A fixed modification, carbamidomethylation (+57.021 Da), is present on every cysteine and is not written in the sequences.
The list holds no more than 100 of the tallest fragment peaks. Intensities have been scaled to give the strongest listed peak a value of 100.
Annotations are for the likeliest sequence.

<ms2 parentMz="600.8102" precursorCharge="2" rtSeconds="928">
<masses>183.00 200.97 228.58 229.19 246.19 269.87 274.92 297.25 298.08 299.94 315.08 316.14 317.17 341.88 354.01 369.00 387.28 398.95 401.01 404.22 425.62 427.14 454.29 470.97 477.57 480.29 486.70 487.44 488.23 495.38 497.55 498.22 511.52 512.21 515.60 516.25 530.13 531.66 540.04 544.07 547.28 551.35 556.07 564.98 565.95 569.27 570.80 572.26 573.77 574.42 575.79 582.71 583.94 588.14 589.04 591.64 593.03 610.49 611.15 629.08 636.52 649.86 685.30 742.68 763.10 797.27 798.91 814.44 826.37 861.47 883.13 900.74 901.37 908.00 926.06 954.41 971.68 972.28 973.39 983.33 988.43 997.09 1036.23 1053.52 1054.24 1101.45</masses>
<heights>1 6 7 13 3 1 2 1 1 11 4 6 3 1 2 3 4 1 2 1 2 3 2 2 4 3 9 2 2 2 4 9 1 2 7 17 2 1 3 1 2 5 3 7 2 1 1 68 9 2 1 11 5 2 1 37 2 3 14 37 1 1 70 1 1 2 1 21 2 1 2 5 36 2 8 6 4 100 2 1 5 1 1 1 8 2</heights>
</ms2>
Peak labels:
* 274.92 = y3
* 572.26 = y6
* 685.30 = y7
* 814.44 = y8
* 901.37 = y9
* 972.28 = y10
* 486.70 = y10++
* 551.35 = y11++
* 229.19 = b2
* 299.94 = b3
* 516.25 = b5
* 629.08 = b6
* 1054.24 = b11
* 954.41 = y10-H2O
* 369.00 = b4-H2O
* 498.22 = b5-H2O
* 611.15 = b6-H2O
* 488.23 = a5
* 591.64 = p-H2O++
* 973.39 = y10 13C
Putative IDs: {"VEASELPAEGAK": 0.99}
Mods: none | Error: +2.1 ppm | Bonds covered: 8 of 11 | Taxon: Akkermansia muciniphila

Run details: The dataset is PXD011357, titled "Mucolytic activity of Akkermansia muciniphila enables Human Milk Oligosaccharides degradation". The sample derives from Akkermansia muciniphila ATCC BAA-835. Sample details: strain: Muc T (ATCC BAA-835); material: cells; genotype: wild type; medium: basal medium with 0.5% purified mucin; time: 15 h. The protein sample was treated with trypsin for digestion. Instrument = LTQ Orbitrap; fragmentation = CID. Expect fragment mass errors of up to 0.5 m/z.